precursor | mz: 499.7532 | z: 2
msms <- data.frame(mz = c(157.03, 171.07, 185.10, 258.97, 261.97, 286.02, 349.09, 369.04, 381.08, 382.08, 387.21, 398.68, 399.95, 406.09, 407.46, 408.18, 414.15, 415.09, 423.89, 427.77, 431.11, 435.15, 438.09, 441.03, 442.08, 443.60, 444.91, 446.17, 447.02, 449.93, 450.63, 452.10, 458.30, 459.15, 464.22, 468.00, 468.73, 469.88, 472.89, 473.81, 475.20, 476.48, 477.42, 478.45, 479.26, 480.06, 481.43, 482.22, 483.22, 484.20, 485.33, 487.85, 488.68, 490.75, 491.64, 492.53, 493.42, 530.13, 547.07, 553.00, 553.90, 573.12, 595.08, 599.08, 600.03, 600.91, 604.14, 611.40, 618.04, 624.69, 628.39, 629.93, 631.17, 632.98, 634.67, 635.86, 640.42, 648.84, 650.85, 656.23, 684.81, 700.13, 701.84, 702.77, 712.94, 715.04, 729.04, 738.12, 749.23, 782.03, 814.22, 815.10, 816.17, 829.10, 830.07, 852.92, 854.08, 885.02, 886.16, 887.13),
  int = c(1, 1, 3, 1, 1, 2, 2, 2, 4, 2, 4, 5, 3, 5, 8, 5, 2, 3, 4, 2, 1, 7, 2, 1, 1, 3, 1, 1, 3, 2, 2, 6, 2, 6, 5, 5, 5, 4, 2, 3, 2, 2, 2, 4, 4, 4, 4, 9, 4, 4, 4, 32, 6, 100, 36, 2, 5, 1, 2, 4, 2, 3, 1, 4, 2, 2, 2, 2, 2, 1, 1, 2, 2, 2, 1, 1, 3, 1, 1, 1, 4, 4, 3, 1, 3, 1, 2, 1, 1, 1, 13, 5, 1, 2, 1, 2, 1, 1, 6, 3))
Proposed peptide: LATNFASM(+15.99)K, 0.98
Modified residues: oxidation on M8
Elemental formula: C43H71N11O14S
Calculated mass: 997.4903 Da
Precursor error: +1.6 ppm
Matched intensity: 29%
Labelled peaks: y3 (381.08), y7 (814.22), b2 (185.10), y4-NH3 (435.15), parent-H2O^2+ (490.75), y7 iso1 (815.10)

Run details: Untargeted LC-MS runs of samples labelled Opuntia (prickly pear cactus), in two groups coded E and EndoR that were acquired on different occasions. Peptides were generated by digestion with trypsin. Acquired with CID fragmentation. Fragment masses are of low resolution, good to about 0.5 m/z.